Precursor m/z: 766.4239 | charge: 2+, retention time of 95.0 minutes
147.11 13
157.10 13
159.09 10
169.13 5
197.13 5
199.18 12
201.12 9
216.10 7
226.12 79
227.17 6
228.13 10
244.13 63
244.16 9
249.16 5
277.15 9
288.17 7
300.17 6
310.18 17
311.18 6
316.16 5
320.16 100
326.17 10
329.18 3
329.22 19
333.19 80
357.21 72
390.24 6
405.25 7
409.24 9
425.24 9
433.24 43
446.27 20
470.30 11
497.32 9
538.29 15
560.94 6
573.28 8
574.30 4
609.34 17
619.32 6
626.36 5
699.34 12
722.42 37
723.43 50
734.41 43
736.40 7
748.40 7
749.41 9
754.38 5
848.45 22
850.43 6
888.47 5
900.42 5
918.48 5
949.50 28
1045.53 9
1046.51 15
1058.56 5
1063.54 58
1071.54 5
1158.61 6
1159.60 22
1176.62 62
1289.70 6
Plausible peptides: {"[+42.0106]-SLIINTNPVEVYK": "confident, 99%"}
Elemental formula: C70H114N16O22; Monoisotopic mass: 1530.8294 Da; Mass error: +2.5 ppm; Intensity explained: 29%; Bond coverage: 10 of 12; Organism: Homo sapiens
Explained peaks: 147.11 = y(1); 310.18 = y(2); 326.17 = internal-PVE; 329.18 = internal-INT; 409.24 = y(3); 425.24 = internal-PVEV; 538.29 = y(4); 734.41 = y(6); 848.45 = y(7); 949.50 = y(8); 1045.53 = y(9)-H2O; 1046.51 = y(9)-NH3; 1063.54 = y(9); 1158.61 = y(10)-H2O; 1159.60 = y(10)-NH3; 1176.62 = y(10); 1289.70 = y(11)

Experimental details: Derived from Homo sapiens. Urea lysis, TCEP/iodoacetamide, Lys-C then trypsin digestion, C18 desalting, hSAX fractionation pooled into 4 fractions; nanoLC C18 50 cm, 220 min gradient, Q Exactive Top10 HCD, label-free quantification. Experimental condition: strain: NB4; material: cells; medium: RPMI-1640; method: label-free nanoLC-MS/MS, Q Exactive, Top10 HCD. The protease used was trypsin. Note that fragmentation was by HCD.